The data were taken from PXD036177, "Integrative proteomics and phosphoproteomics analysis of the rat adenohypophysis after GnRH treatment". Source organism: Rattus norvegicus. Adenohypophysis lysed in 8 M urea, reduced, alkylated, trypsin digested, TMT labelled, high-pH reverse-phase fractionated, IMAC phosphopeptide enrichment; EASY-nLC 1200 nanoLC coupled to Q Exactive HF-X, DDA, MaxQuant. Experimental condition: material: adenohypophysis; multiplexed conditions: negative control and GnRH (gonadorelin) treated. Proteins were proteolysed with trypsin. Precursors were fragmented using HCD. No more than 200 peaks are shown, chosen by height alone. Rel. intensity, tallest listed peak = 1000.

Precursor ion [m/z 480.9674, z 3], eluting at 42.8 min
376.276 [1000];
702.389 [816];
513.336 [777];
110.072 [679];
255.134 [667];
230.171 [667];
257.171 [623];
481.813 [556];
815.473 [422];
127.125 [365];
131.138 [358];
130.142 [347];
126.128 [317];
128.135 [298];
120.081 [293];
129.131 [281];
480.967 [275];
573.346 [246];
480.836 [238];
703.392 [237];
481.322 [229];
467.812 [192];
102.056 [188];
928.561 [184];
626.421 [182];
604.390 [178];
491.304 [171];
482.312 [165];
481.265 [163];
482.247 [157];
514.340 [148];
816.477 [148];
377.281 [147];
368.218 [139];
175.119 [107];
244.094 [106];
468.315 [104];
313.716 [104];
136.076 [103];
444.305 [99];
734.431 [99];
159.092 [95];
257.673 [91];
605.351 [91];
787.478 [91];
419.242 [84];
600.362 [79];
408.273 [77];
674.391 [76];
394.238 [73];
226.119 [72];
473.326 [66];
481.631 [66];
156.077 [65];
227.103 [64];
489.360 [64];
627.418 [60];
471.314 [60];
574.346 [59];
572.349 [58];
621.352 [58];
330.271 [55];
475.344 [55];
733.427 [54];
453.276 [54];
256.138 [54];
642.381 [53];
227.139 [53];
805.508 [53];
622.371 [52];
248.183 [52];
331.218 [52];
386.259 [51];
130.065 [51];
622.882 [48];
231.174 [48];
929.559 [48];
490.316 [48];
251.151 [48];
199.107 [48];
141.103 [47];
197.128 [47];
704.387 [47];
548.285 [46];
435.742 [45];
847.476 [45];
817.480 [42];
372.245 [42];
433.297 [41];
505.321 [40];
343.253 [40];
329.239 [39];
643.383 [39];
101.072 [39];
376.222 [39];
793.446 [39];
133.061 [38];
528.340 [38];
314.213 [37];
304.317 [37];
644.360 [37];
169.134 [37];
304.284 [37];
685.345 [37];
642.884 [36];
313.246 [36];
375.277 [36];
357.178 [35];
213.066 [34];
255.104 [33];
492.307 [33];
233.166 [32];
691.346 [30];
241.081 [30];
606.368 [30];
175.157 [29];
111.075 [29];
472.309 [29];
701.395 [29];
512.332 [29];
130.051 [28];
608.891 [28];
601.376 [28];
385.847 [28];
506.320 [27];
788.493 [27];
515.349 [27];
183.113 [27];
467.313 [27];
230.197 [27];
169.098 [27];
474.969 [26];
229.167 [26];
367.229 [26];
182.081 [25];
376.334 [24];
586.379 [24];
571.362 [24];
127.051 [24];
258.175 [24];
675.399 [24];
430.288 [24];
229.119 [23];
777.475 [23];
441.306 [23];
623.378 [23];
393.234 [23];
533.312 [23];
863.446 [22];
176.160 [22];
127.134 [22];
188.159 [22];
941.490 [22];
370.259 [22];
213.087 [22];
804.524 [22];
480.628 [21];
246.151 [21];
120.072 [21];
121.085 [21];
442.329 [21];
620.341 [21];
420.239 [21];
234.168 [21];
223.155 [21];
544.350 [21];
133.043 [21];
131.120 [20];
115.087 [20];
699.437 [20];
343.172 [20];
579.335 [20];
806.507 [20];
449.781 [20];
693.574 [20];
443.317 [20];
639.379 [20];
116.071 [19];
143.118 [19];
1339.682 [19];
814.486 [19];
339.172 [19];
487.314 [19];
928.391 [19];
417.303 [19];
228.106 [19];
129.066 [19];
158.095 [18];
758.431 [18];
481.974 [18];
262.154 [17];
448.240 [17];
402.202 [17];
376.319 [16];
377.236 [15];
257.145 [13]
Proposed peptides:
1. (+229.16)-TLEEILHK(+229.16) - 99%
PTMs: a TMT 6/10/11-plex tag on the N-terminus and a TMT 6/10/11-plex tag on K8
Chemical formula: C60[13C]8H115N13[15N]2O18
Error: +3.5 ppm
Share of listed intensity explained: 53%
Cleavages seen: 7 of 7
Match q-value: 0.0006
From protein: Capping protein, Arp2/3 and myosin-I linker protein 3 (Carmil3, Q5XHY1)
Location: 525-532
Stretches of unproven order: none
Labelled peaks: 376.276 -> y1, 702.389 -> b4, 513.336 -> y2, 110.072 -> imm. H, 230.171 -> intact tag, 257.171 -> y2++, 815.473 -> b5, 127.125 -> reporter, 131.138 -> reporter, 130.142 -> reporter, 126.128 -> reporter, 128.135 -> reporter, 129.131 -> reporter, 480.967 -> parent+++, 573.346 -> b3, 703.392 -> b4 iso1, 102.056 -> imm. E, 928.561 -> b6, 626.421 -> y3, 514.340 -> y2 iso1, 816.477 -> b5 iso1, 313.716 -> y3++, 444.305 -> b2, 257.673 -> y2++ iso1, 787.478 -> a5, 674.391 -> a4, 627.418 -> y3 iso1, 574.346 -> b3 iso1, 331.218 -> b1, 231.174 -> intact tag iso1, 929.559 -> b6 iso1, 251.151 -> int. LH, 817.480 -> b5 iso2, 111.075 -> imm. H iso1, 515.349 -> y2 iso2, 258.175 -> y2++ iso2, 675.399 -> a4 iso1, 533.312 -> b7++, 127.134 -> reporter, 370.259 -> y4++, 223.155 -> int. LH-CO